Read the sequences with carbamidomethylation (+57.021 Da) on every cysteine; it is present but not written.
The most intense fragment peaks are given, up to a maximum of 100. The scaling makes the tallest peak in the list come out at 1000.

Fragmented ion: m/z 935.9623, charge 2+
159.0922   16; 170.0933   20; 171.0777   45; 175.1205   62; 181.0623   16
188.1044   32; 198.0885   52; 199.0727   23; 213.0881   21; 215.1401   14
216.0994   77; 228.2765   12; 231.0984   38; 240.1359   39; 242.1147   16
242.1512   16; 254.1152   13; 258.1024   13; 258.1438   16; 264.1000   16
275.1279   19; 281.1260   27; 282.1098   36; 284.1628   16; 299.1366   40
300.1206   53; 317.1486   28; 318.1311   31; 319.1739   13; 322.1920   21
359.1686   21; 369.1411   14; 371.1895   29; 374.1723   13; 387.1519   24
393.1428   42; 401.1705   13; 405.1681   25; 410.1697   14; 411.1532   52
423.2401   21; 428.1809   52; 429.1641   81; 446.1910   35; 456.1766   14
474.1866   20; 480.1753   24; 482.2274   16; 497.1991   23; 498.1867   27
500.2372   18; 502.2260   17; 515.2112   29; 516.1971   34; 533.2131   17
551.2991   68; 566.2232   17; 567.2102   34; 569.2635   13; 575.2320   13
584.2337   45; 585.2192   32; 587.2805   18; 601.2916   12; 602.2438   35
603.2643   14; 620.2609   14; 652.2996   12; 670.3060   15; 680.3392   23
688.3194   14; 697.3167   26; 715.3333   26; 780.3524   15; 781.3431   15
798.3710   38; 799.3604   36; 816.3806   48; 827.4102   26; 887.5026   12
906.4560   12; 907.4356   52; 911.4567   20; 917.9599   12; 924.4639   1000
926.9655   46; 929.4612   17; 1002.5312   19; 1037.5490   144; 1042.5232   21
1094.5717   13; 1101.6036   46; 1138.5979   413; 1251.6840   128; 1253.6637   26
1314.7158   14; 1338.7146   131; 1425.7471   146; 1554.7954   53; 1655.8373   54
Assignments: 175.12 y1 +R; 322.19 y2 +F; 423.24 y3 +T; 551.30 y4 +Q; 680.34 y5 +E; 827.41 y6 +F; 924.46 y7 +P; 1037.55 y8 +I; 1138.60 y9 +T; 1251.68 y10 +I; 1338.71 y11 +S; 1425.75 y12 +S; 1554.80 y13 +E; 1655.84 y14 +T; 216.10 b2 +QS; 317.15 b3 +T; 446.19 b4 +E; 620.26 b6 +SS; 906.46 y7-H2O; 907.44 y7-NH3; 198.09 b2-H2O; 199.07 b2-NH3; 299.14 b3-H2O; 300.12 b3-NH3; 428.18 b4-H2O; 429.16 b4-NH3; 515.21 b5-H2O; 516.20 b5-NH3; 602.24 b6-H2O; 715.33 b7-H2O; 816.38 b8-H2O; 929.46 b9-H2O; 188.10 a2; 926.97 precursor-H2O++; 213.09 int. TE-H2O; 215.14 int. IT; 231.10 int. TE; 318.13 int. STE; 374.17 int. PFE
First choice: QSTESSITIPFEQTFR
Estimated probability: 90%
Close rivals: -
Formula: C82H127N21O29 | Calculated mass: 1869.9109 Da | Backbone bonds with an ion: 14 of 15 | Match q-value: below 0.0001 | Residues whose order the peaks leave open: Q1-S2

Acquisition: The sample derives from Bombyx mori. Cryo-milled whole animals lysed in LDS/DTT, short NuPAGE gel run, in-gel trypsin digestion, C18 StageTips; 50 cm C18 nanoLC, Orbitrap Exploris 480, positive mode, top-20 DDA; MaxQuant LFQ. Recorded for this sample: material: whole animal; time: egg, freshly laid (white); stage: egg. The peptides result from digestion with trypsin. The mass spectrometer used was Orbitrap Exploris 480, with HCD as the fragmentation method.